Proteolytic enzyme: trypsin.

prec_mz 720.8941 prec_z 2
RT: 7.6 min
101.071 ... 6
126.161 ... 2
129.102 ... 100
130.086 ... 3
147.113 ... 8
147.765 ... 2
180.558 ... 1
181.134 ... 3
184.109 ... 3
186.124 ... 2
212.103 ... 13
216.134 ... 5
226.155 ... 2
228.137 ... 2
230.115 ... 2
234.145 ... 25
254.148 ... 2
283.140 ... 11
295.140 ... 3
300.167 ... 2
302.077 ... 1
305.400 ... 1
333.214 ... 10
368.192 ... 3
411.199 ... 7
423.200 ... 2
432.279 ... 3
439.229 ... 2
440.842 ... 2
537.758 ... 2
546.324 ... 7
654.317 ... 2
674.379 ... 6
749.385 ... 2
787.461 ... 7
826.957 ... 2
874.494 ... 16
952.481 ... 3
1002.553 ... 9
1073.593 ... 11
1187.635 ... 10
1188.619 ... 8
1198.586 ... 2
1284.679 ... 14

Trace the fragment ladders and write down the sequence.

Precursor record: m/z 720.8941 | charge 2+ | neutral mass 1439.774 Da.

y series from the C-terminal end, starting value H2O + H+ (19.018):
y1 147.113: +128.095 = K
y2 234.145: +87.032 = S
y3 333.214: +99.069 = V
y4 432.279: +99.065 = V
y5 546.324: +114.045 = N
y6 674.379: +128.055 = Q
y7 787.461: +113.082 = L/I
y8 874.494: +87.033 = S
y9 1002.553: +128.059 = Q
y10 1073.593: +71.040 = A
y11 1187.635: +114.042 = N
y12 1284.679: +97.044 = P
The last y ion falls 156.10 short of MH+, which corresponds to V with the terminal +57.02

Reading the b ions from the N-terminus, with a proton (1.007) as the start:
b2 254.148: +253.141 = maybe P + R; order not shown
b3 368.192: +114.044 = N
b4 439.229: +71.037 = A
b6 654.317: +215.088 = maybe N + T, or Q + S; order not shown

Peptide match [Carbamidomethyl]-VPNAQSLQNVVSK; calc. mass 1439.773 Da. These steps cannot tell L from I.

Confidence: fairly confident
Assignments: a1 at 129.10, y2 at 234.15, y8 at 874.49, y12 at 1284.68, PN internal at 212.10, y10 at 1073.59, PNA internal at 283.14, y11 at 1187.64, y3 at 333.21, y9 at 1002.55, y1 at 147.11, y5 at 546.32, PNAQ internal at 411.20, y7 at 787.46, y6 at 674.38, imm Q at 101.07, y2-H2O at 216.13, y1-NH3 at 130.09, y4 at 432.28, b3 at 368.19, PN-CO internal at 184.11, b4 at 439.23, b6 at 654.32, b7-H2O at 749.39, a2 at 226.16, b2 at 254.15